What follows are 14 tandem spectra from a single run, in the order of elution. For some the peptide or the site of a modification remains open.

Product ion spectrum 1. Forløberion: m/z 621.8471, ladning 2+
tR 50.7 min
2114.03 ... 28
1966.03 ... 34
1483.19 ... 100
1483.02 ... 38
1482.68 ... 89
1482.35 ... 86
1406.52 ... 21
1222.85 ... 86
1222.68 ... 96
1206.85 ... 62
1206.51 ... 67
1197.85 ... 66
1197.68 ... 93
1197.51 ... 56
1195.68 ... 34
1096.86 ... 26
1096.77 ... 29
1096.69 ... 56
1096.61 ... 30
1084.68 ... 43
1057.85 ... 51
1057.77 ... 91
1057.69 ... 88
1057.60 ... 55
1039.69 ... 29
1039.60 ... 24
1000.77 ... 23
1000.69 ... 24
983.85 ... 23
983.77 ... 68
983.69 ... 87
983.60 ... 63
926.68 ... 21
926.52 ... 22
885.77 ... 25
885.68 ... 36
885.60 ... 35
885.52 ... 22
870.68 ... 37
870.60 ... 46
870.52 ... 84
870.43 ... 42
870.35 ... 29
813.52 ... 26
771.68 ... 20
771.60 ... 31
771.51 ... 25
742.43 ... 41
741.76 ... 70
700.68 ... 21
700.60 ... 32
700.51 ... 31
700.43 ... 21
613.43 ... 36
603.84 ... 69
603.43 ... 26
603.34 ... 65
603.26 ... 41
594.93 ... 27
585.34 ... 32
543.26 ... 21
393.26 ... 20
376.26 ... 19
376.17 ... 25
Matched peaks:
603.34 y5
700.60 y6
771.60 y7
885.68 y8
1000.69 y9
1057.77 y10
543.26 b5
870.52 b8
983.69 b9
1096.69 b10
1039.69 y10-H2O
Best hit: K[Carbamidomethyl]GDNAPMVIIK
ID confidence: speculative
Alternative assignments: [Carbamidomethyl]-KGDNAPMVIIK [speculative]

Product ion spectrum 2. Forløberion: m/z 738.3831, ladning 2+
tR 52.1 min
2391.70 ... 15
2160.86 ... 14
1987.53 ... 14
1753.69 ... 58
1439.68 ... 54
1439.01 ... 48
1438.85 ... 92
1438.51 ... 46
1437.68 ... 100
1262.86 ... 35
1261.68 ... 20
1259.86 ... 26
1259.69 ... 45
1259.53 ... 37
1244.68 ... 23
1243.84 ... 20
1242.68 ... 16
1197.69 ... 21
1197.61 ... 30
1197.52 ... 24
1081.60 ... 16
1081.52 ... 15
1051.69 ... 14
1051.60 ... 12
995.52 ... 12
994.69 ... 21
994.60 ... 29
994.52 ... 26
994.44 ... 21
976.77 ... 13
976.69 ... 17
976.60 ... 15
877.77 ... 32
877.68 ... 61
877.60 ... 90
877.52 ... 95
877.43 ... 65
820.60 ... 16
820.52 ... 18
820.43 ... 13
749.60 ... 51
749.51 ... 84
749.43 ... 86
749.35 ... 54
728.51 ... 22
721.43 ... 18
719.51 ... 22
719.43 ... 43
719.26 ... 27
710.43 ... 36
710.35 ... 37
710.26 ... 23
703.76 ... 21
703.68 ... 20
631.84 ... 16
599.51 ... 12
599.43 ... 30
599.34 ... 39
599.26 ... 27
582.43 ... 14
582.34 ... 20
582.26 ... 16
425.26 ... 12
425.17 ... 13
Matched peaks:
425.17 y3
749.43 y6
820.52 y7
877.52 y8
976.69 y9
1262.86 y12
631.84 y12^2
599.34 b6
1051.69 b11
1244.68 y12-H2O
582.34 b6-NH3
710.43 b8-NH3
Best hit: NVATNVGAPQVSYR
ID confidence: good
Formula: C63H102N20O21

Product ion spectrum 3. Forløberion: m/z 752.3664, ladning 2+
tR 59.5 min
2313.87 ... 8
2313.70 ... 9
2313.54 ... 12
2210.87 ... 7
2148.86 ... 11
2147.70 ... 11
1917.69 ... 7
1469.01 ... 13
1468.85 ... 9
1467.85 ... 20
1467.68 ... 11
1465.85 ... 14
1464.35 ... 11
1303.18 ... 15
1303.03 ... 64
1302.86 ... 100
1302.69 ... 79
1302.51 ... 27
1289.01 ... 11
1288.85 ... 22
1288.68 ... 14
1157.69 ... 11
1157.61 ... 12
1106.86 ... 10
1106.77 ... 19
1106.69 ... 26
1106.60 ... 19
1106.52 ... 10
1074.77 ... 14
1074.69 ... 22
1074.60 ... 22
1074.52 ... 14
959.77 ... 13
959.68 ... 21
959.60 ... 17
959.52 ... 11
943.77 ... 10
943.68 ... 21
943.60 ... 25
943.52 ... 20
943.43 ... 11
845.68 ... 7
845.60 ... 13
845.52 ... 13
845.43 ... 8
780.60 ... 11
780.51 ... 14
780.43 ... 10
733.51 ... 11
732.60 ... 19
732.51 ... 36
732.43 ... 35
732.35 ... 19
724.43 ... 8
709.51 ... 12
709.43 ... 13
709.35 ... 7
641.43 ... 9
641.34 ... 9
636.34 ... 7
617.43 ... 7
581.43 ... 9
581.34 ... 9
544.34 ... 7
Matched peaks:
581.43 y5
709.43 y6
780.51 y7
943.60 y8
1106.69 y9
1302.86 y11
724.43 b6
1157.61 b10
544.34 b5-NH3
Best hit: SNPVYYAQYATAR
ID confidence: good
Formula: C68H98N18O21

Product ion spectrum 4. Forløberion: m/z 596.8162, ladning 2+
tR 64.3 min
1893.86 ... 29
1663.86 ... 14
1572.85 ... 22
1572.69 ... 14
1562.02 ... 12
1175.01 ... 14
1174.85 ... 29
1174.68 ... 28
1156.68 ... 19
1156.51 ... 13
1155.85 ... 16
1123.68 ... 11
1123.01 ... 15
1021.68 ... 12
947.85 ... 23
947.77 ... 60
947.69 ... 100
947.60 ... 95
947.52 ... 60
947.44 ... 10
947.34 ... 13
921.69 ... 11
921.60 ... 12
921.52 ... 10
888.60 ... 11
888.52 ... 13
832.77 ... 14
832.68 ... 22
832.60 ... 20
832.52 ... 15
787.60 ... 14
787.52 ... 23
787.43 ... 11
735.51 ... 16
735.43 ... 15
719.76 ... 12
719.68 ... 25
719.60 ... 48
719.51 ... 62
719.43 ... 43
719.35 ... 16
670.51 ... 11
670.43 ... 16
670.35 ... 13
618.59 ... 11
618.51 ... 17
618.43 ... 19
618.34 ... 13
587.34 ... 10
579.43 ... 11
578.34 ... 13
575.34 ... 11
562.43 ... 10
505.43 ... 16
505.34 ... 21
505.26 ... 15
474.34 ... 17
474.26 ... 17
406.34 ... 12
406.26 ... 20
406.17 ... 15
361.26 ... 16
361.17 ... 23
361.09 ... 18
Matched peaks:
406.26 y4
505.34 y5
618.43 y6
719.51 y7
832.68 y8
947.69 y9
361.17 b3
474.34 b4
575.34 b5
787.52 b7
888.52 b8
670.43 b6-H2O
Best hit: [Carbamidomethyl]-GMDITIVTSAK
ID confidence: speculative
Alternative assignments: GM[Carbamidomethyl]DITIVTSAK [speculative]

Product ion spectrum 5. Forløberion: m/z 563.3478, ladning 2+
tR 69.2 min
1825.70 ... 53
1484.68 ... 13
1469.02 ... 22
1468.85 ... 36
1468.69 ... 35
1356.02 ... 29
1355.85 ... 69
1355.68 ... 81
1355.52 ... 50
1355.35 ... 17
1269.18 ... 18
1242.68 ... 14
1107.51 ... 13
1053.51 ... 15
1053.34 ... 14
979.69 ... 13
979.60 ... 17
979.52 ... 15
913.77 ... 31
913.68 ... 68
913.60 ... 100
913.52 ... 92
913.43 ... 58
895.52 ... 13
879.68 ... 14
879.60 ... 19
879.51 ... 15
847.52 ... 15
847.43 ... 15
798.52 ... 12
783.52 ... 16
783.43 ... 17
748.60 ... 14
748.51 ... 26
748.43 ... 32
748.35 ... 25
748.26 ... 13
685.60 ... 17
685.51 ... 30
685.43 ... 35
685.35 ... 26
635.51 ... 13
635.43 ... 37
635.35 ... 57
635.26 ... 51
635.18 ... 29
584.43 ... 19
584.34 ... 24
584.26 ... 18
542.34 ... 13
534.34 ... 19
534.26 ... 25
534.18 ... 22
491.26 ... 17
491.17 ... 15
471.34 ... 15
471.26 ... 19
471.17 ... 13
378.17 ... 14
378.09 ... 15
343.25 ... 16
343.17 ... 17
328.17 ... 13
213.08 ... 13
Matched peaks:
343.17 y3
471.26 y4
584.34 y5
685.43 y6
798.52 y7
913.60 y8
213.08 b2
328.17 b3
542.34 b5
783.43 b7
979.60 b9
895.52 y8-H2O
Best hit: LVDLTIQPVK
ID confidence: good
Formula: C52H92N12O15

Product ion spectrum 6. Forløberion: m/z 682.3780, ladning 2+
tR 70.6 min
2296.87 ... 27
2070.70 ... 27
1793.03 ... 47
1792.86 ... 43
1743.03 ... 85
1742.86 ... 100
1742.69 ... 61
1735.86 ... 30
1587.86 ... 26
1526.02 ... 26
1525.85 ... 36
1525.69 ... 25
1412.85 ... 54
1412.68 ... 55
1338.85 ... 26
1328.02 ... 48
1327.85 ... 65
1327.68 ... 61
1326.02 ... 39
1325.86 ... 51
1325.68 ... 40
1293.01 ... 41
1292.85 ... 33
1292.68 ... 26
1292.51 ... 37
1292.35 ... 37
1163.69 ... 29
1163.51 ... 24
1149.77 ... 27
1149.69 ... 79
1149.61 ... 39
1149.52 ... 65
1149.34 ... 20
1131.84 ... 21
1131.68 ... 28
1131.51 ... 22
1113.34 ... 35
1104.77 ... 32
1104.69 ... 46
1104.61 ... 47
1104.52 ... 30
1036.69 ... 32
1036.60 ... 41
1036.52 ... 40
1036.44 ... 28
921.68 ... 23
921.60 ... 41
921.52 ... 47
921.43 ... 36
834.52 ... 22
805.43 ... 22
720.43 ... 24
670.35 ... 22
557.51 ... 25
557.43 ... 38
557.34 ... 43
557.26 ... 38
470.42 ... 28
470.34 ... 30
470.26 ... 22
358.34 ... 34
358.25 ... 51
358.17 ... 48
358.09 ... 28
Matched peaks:
470.34 y4
557.34 y5
720.43 y6
834.52 y7
921.52 y8
1036.60 y9
1149.69 y10
1104.61 b10
1131.68 y10-H2O
Best hit: ITIDSNYSPIIK
ID confidence: good
Formula: C62H102N14O20

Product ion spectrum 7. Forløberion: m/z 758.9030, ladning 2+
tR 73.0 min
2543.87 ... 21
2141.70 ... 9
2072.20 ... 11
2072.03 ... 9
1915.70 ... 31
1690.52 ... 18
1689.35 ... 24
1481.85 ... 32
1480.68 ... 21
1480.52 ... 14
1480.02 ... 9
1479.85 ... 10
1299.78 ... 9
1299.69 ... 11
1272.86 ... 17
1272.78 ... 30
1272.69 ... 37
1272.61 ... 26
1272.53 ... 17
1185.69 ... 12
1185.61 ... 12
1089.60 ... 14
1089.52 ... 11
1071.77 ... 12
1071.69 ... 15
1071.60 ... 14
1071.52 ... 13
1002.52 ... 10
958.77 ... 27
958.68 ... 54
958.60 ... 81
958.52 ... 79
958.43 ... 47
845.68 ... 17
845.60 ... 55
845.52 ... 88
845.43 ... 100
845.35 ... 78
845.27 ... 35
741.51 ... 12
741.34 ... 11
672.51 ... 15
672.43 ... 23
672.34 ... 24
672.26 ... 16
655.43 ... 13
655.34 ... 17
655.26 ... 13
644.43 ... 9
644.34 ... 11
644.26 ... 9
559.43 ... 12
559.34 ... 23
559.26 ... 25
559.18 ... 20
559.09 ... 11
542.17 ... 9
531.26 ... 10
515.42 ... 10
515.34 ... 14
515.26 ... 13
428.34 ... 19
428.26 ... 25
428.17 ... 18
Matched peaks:
428.34 y4
515.34 y5
644.34 y6
845.43 y8
958.60 y9
1071.69 y10
1185.69 y11
1272.69 y12
559.26 b5
672.34 b6
1002.52 b9
1089.60 b10
1299.69 b12
542.17 b5-NH3
655.34 b6-NH3
531.26 a5
741.34 b7-H2O or y7-NH3
Best hit: PFSNLISNESPIAK
ID confidence: firm
Formula: C68H109N17O22

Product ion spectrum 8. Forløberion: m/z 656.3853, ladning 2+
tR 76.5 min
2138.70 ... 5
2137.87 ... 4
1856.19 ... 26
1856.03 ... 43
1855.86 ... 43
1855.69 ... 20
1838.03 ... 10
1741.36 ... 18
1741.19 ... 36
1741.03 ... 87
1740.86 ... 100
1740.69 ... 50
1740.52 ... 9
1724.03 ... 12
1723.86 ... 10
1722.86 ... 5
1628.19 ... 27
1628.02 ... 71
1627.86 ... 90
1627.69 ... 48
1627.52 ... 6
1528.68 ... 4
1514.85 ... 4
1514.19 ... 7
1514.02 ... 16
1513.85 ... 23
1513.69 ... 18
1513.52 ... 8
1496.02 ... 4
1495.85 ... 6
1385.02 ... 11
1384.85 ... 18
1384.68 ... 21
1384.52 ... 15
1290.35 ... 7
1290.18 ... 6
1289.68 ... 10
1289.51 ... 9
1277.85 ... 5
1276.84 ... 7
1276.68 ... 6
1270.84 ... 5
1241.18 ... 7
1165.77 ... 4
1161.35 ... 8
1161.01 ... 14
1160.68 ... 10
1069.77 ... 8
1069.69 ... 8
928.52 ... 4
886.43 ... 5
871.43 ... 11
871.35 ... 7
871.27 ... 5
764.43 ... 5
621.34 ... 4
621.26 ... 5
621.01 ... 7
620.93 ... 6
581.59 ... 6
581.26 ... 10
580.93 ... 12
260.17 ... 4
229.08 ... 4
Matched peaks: no assignments
Best hit: unassigned

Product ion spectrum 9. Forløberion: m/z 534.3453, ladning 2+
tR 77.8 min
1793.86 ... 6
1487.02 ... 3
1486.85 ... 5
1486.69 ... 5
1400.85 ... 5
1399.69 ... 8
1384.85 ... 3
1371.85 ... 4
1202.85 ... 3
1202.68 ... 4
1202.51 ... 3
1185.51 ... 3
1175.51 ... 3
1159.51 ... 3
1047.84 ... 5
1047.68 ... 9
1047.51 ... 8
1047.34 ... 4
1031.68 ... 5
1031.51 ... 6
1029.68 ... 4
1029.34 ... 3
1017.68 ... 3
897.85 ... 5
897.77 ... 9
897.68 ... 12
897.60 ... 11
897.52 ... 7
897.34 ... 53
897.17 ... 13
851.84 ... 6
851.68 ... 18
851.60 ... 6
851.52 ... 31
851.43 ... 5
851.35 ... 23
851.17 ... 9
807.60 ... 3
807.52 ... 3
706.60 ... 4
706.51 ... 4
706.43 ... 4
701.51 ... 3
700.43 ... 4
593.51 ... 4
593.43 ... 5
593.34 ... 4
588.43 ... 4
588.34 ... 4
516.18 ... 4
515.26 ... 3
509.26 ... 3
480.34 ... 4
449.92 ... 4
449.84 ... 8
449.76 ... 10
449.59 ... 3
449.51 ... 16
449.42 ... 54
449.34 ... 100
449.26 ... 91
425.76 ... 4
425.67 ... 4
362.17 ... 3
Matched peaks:
362.17 y3
588.43 y5
897.34 y8
449.34 y8^2
480.34 b5
593.43 b6
706.51 b7
807.60 b8
Best hit: GIPVLIITNK
ID confidence: tentative

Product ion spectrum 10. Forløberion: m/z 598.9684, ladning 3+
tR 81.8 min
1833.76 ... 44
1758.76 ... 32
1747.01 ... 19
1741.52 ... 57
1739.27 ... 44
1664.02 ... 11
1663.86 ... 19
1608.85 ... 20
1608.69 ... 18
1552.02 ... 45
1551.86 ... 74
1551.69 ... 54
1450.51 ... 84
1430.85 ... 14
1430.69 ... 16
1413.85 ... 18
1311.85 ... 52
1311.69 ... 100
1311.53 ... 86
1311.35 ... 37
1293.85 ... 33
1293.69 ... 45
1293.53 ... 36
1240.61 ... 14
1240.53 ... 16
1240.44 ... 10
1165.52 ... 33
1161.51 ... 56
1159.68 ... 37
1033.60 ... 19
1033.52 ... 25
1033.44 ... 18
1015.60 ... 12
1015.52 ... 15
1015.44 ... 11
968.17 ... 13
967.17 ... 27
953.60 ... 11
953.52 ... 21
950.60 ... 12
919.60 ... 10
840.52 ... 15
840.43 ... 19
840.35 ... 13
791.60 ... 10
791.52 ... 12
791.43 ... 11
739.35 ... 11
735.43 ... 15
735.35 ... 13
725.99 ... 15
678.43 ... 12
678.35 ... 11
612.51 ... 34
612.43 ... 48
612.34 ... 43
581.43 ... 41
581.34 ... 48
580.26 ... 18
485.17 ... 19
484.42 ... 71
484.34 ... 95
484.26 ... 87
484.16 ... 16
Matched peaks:
484.34 y4
612.43 y6
735.43 b6
1240.53 b11
1311.69 b12
1663.86 y15-H2O
Best hit: LLTEYDFDGEGAPVIR
ID confidence: tentative

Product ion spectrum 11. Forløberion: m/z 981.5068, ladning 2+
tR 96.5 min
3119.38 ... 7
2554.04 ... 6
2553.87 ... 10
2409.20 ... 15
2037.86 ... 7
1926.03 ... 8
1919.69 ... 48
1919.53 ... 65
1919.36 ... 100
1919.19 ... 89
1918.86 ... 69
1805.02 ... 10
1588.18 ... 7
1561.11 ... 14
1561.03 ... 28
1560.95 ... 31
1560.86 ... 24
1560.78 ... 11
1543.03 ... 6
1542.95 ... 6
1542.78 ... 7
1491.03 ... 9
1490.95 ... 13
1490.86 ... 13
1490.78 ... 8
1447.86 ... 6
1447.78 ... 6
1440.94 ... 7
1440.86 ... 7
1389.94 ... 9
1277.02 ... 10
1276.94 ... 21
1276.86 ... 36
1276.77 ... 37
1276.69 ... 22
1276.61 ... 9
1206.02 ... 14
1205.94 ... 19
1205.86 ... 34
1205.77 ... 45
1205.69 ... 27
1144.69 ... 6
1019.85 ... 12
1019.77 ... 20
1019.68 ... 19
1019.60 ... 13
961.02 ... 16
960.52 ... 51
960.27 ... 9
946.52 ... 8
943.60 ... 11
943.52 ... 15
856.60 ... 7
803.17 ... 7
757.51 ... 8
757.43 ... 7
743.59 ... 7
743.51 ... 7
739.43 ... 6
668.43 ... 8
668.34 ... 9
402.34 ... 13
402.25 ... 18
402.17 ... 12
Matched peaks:
402.25 y4
743.59 y7
856.60 y8
1019.77 y9
1205.77 y11
1276.77 y12
1389.94 y13
1490.86 y14
757.51 b7
943.52 b9
1447.78 b13
1560.95 b14
668.34 b6-H2O
739.43 b7-H2O
1542.78 b14-H2O
Best hit: NDEITLAN[Deamidated]AYIDLIPSAK
ID confidence: good
Formula: C87H140N20O31

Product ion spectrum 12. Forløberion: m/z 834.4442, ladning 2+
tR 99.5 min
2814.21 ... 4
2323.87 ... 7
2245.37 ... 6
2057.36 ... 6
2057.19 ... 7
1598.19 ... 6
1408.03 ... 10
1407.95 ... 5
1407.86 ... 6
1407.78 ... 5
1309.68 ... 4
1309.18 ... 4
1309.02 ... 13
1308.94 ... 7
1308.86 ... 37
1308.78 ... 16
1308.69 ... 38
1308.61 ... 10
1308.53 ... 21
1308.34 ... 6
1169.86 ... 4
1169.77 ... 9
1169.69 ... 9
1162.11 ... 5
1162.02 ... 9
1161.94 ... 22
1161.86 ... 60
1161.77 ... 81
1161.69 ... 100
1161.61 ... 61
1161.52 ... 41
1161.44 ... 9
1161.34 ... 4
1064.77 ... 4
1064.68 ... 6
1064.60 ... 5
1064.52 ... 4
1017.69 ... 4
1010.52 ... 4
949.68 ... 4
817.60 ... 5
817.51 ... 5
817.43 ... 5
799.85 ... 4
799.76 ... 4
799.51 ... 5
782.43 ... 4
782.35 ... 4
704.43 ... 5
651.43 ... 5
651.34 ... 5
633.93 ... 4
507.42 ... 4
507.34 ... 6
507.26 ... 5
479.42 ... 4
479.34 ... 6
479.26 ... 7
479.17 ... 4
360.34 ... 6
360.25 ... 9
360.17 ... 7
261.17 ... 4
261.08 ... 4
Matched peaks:
651.43 y6
949.68 y9
1064.68 y10
1161.69 y11
1308.69 y12
1408.03 y13
261.17 b2
360.25 b3
507.34 b4
1017.69 b9
479.26 a4
Best hit: IFVFPDINAGNIGYK
ID confidence: fair

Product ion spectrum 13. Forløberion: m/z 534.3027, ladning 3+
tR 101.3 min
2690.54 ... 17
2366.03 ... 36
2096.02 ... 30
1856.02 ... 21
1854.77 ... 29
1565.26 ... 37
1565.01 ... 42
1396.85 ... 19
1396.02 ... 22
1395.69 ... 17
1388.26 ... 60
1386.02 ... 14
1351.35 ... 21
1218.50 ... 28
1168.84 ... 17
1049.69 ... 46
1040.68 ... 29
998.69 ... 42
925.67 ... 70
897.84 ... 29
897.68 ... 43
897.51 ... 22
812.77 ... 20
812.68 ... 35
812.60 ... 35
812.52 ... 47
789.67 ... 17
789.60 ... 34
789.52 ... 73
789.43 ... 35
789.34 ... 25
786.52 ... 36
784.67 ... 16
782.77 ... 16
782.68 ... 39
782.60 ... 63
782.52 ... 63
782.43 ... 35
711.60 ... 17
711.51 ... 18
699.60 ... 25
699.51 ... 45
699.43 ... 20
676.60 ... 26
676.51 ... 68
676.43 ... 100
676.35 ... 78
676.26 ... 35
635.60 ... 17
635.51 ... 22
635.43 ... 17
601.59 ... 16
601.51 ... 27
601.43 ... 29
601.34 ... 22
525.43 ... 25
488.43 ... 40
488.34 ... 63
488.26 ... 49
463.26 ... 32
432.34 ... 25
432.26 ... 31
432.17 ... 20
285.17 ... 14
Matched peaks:
432.26 y3
676.43 y5
789.52 y6
1049.69 y8
525.43 y8^2
699.51 b6
812.52 b7
925.67 b8
463.26 b8^2
1040.68 b9
Best hit: VKNPLFLLDEID[Carbamidomethyl]K
ID confidence: speculative

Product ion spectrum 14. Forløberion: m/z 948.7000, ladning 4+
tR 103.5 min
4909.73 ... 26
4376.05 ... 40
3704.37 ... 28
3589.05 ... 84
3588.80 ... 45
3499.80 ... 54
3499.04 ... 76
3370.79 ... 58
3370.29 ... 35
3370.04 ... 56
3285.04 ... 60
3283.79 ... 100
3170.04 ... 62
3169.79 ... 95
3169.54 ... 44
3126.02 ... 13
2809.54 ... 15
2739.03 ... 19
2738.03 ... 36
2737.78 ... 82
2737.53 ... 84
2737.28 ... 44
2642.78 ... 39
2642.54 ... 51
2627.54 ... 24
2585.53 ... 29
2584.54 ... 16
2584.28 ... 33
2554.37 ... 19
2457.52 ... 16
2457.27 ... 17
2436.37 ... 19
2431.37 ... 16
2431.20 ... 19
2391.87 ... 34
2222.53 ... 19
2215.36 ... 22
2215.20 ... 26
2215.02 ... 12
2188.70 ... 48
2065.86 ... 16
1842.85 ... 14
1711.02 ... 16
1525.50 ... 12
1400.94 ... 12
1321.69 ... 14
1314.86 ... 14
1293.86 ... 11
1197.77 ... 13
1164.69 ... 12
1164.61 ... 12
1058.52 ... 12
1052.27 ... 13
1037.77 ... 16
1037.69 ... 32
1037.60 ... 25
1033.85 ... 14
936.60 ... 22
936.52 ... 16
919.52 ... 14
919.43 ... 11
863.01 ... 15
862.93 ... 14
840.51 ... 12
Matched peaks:
1037.69 y10
2457.27 y23
1711.02 b13
2215.20 b18
1164.61 b19^2
2585.53 b21
2642.54 b22
1321.69 b22^2
919.52 b23^3
3283.79 b28
3589.05 b31
2737.53 b23-H2O
Best hit: [Carbamidomethyl]-HDFNLIHHYTYVLC[Carbamidomethyl]GDGDLQEGISQEAISFAGK
ID confidence: speculative
Alternative assignments: HDFNLIHH[Carbamidomethyl]YTYVLC[Carbamidomethyl]GDGDLQEGISQEAISFAGK [speculative]; HDFNLIH[Carbamidomethyl]HYTYVLC[Carbamidomethyl]GDGDLQEGISQEAISFAGK [speculative]; H[Carbamidomethyl]DFNLIHHYTYVLC[Carbamidomethyl]GDGDLQEGISQEAISFAGK [speculative]

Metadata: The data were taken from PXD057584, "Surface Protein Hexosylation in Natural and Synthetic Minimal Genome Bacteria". The study covers Mycoplasmoides genitalium G37 and Mycoplasma mycoides subsp. capri str. GM12. Experimental condition: strain: JCVI-Syn3A; material: membrane-enriched cell fraction; genotype: synthetic minimal genome; medium: SP4 medium with 3 mg/mL maltose; time: stationary phase; extract: trypsin/Lys-C digest, C18 cleanup. Enzyme: trypsin. Analysis was carried out on LTQ Orbitrap Velos Pro. Fragments were measured at unit resolution, so match them within 0.5 m/z.